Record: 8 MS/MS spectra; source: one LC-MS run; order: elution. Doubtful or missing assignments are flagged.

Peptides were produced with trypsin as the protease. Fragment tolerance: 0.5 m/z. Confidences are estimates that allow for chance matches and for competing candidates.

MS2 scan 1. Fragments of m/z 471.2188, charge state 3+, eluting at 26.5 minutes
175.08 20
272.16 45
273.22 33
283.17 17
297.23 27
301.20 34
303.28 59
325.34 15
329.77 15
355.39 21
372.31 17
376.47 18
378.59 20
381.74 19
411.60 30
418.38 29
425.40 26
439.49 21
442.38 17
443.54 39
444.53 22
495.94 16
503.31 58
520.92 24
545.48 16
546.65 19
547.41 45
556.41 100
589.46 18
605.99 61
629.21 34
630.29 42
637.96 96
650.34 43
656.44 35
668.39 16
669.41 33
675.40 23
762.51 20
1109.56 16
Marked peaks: none made
Top candidate: unknown
Neutral mass: 1410.635 Da

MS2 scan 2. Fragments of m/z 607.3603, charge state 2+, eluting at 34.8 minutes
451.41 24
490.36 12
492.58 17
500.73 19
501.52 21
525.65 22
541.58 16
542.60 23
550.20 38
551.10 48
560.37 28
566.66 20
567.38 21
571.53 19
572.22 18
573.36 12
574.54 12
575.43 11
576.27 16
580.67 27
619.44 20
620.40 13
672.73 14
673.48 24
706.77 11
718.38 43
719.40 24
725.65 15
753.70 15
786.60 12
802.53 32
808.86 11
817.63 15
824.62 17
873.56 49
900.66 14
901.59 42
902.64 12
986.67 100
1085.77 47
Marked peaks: none made
Top candidate: not identified
Neutral mass: 1212.706 Da

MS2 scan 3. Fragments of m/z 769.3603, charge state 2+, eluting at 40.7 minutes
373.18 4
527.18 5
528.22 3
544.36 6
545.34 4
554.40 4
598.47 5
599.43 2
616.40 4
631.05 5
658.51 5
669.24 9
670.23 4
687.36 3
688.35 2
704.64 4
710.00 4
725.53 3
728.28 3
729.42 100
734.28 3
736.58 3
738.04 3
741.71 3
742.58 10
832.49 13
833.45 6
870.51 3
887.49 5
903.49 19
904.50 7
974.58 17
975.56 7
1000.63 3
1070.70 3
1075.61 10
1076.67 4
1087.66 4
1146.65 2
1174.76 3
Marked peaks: {"b3-H2O": 373.18, "y4": 554.40, "b6-H2O": 616.40, "y11^2": 631.05, "y5": 669.24, "y5 M+1": 670.23, "b7-H2O": 687.36, "y6": 832.49, "y6 M+1": 833.45, "y7": 903.49, "y7 M+1": 904.50, "y8": 974.58, "y8 M+1": 975.56, "y9": 1075.61, "y9 M+1": 1076.67, "y10": 1146.65}
Top candidate: EFNATAAYDEHLR picked at isotope +1
Probability: 99%
Elemental formula: C67H97N19O23
Matched intensity: 39%
Cleavages seen: 8 of 12
Neutral mass: 1536.706 Da (M+1 peak)

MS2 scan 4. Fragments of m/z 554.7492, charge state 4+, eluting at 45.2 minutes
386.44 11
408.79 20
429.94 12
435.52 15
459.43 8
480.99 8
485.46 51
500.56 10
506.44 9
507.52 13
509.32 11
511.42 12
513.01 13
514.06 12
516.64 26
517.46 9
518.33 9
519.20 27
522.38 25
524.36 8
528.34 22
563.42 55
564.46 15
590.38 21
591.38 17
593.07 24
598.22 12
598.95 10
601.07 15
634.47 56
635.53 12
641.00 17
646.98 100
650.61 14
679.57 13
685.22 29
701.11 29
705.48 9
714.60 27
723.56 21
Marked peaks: none made
Top candidate: unassigned
Neutral mass: 2214.968 Da

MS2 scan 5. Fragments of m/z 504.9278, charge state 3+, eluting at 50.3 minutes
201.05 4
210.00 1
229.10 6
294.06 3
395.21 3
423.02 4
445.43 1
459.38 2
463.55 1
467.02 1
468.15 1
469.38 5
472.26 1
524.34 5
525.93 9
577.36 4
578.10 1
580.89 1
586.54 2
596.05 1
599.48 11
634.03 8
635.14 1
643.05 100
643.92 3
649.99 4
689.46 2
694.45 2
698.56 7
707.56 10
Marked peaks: {"a2": 201.05, "b2": 229.10, "y3": 395.21, "y8^2": 469.38, "y4": 524.34, "y9^2": 525.93, "y10^2": 599.48, "y11-H2O^2": 634.03, "y11^2": 643.05, "y6": 694.45, "y12-H2O^2": 698.56, "y12^2": 707.56}
Top candidate: VESFLDKGIQ[+0.9840]GYR
Probability: 98%
Elemental formula: C68H105N17O22
Matched intensity: 83%
Cleavages seen: 8 of 12
Neutral mass: 1511.762 Da

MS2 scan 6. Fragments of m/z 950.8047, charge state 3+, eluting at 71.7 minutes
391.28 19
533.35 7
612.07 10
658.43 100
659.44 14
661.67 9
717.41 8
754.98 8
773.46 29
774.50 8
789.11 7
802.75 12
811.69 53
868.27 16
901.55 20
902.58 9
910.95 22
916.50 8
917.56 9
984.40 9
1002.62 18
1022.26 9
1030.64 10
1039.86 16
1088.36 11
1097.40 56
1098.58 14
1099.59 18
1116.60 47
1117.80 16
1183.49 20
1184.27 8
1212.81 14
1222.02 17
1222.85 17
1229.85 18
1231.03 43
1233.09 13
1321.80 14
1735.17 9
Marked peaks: none made
Top candidate: no peptide assigned
Neutral mass: 2849.392 Da

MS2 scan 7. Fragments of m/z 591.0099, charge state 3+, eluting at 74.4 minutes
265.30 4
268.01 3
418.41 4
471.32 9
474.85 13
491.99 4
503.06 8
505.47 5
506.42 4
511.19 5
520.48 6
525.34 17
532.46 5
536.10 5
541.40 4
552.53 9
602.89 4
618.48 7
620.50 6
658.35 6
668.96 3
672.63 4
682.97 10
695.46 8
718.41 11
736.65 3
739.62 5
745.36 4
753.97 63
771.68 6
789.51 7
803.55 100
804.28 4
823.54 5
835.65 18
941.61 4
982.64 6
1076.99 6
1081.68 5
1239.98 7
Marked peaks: {"y2": 265.30, "b9^2": 474.85, "b5": 525.34, "y5": 532.46, "b11^2": 620.50, "b12^2": 668.96, "y6": 695.46, "b13^2 or b7-H2O": 718.41, "b7": 736.65, "b14^2": 753.97, "b15^2": 803.55, "y7": 823.54, "b8": 835.65}
Top candidate: IAVQLPNVLQYPVAVF
Probability: 90%
Elemental formula: C86H135N19O21
Matched intensity: 63%
Cleavages seen: 9 of 15
Neutral mass: 1770.008 Da
Specificity: one end was not made by the enzyme

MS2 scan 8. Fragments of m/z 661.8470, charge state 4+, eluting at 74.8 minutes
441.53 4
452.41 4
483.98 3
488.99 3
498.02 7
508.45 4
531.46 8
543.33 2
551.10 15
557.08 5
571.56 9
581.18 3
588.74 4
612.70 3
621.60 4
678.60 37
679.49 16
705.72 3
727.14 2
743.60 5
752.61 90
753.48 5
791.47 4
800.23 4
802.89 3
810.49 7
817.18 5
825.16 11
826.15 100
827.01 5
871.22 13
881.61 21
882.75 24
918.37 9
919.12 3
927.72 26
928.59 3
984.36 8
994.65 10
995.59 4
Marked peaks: none made
Top candidate: unidentified
Neutral mass: 2643.359 Da